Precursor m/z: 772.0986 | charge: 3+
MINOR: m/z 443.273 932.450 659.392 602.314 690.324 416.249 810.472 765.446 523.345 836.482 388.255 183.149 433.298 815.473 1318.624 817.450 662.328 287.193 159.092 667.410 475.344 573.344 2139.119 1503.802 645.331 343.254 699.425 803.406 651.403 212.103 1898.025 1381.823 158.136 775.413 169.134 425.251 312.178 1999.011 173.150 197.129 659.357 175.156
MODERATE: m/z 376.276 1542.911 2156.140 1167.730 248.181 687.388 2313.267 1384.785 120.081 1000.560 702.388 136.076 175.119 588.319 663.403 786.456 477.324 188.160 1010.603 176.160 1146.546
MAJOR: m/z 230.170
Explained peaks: 376.276 y1; 523.345 y2; 651.403 y3; 765.446 y4; 573.344 b3; 702.388 b4; 815.473 b5; 1000.560 b7; 120.081 immonium F; 230.170 whole tag
Proposed peptides:
- [+229.1629]-TIEEIQGLIDAHNQFK[+229.1629] | 0.98
Modified residues: a TMT 6/10/11-plex tag on the N-terminus and a TMT 6/10/11-plex tag on K16; Monoisotopic mass: 2313.2734 Da; Mass error: +0.2 ppm; Intensity explained: 31%; Bonds covered: 8 of 15; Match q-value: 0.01; Specificity: one end was not made by the enzyme; Order not fixed by the main ion series: T1-E3, Q6-G7, L8-H12

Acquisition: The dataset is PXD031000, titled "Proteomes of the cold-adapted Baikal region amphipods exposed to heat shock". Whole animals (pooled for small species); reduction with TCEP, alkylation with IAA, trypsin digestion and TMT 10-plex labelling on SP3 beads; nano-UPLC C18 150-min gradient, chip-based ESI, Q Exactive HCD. The sample: organism: Eulimnogammarus cyaneus; material: whole body; mixed conditions: heat shock (24.6 °C, 24 h), control 6 °C before and after exposition, pooled reference. Protease: trypsin. Note that the instrument was Q Exactive. Where isotope peaks gave a fragment's charge, it was converted to its singly charged m/z.